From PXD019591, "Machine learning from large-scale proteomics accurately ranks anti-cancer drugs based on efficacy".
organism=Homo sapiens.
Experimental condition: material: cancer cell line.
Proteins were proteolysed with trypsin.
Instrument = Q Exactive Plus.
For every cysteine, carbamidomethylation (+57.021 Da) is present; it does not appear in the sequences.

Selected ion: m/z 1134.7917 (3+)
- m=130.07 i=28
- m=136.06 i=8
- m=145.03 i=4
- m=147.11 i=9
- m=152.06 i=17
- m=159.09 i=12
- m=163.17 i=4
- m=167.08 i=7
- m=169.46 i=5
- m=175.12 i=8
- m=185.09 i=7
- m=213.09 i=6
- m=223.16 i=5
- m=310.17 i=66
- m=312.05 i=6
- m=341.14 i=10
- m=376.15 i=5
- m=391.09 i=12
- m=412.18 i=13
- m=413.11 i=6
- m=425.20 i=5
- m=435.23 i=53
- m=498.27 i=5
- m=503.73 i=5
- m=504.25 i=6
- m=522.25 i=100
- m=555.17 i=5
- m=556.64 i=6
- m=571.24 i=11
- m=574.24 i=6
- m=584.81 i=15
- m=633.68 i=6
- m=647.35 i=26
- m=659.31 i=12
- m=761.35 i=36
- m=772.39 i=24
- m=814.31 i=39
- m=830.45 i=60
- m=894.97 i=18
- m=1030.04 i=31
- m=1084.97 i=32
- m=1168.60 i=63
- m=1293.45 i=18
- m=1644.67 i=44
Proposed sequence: CDDS(+79.97)PRTPSNTPSAEADWS(+79.97)PGLELHPDYK (confidence 0.20) / CDDS(+79.97)PRTPSNT(+79.97)PSAEADWSPGLELHPDYK (confidence 0.20) / CDDSPRT(+79.97)PSNTPSAEADWS(+79.97)PGLELHPDYK (confidence 0.15) / CDDSPRT(+79.97)PSNT(+79.97)PSAEADWSPGLELHPDYK (confidence 0.10)
Precursor neutral mass: 3401.353 Da
Assignments for the first candidate:
* 147.11 = y1
* 159.09 = imm. W
* 167.08 = int(PS-H2O)
* 185.09 = int(PS)
* 213.09 = int(PD)
* 310.17 = y2
* 376.15 = int(PDY)
* 391.09 = b3
* 425.20 = y3
* 504.25 = y4-H2O
* 522.25 = y4
* 571.24 = int(PSAEAD)
* 584.81 = y10²⁺
* 647.35 = int(PGLELH)
* 659.31 = y5
* 761.35 = y12²⁺
* 772.39 = y6
* 814.31 = b7-H3PO4
* 1168.60 = y10
* 1293.45 = b11-H2O